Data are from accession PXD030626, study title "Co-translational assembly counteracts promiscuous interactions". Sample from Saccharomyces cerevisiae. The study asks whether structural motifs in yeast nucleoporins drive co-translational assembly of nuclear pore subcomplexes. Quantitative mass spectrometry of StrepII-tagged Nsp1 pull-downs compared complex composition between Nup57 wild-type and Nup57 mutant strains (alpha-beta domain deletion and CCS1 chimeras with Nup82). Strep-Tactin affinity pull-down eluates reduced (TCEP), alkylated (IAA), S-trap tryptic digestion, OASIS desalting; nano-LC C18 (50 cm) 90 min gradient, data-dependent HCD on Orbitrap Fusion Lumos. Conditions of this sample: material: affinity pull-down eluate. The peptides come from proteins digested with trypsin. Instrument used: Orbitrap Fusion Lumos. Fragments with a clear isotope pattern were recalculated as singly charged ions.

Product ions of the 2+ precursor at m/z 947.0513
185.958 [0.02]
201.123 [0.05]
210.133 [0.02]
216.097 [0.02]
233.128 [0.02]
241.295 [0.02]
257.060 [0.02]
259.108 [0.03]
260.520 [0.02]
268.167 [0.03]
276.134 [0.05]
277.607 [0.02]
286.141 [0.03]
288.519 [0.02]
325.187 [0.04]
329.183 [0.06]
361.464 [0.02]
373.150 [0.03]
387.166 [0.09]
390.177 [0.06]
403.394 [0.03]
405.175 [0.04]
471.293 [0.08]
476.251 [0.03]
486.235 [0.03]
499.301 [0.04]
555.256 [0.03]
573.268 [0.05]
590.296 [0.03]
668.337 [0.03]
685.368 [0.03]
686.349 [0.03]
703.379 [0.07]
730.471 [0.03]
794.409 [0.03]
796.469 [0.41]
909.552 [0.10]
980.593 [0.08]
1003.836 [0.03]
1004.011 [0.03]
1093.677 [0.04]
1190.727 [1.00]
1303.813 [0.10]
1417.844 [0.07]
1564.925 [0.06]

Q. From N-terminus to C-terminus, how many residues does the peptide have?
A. Residues: 17.

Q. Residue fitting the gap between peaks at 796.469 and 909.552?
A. The interval measures 113.083 and matches leucine or isoleucine (L/I), residue mass 113.084.

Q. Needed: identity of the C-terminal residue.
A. Arginine, R.

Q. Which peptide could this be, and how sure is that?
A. SIQFNLPIAIPLSPQVR
Estimated confidence: 99%

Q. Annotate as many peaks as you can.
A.
| m/z | ion |
|---|---|
| 499.301 | y4 |
| 796.469 | y7 |
| 909.552 | y8 |
| 980.593 | y9 |
| 1093.677 | y10 |
| 1190.727 | y11 |
| 1303.813 | y12 |
| 1417.844 | y13 |
| 1564.925 | y14 |
| 201.123 | b2 |
| 329.183 | b3 |
| 476.251 | b4 |
| 590.296 | b5 |
| 703.379 | b6 |
| 573.268 | b5-NH3 |
| 685.368 | b6-H2O |
| 686.349 | b6-NH3 |
| 276.134 | QF internal |
| 325.187 | NLP internal |
| 390.177 | QFN internal |

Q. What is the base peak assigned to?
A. At m/z 1190.727: y11, corresponding to the last 11 residues (PIAIPLSPQVR), charge 1+.

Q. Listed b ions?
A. b2, b3, b4, b5 and b6.

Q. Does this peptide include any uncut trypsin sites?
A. It has none.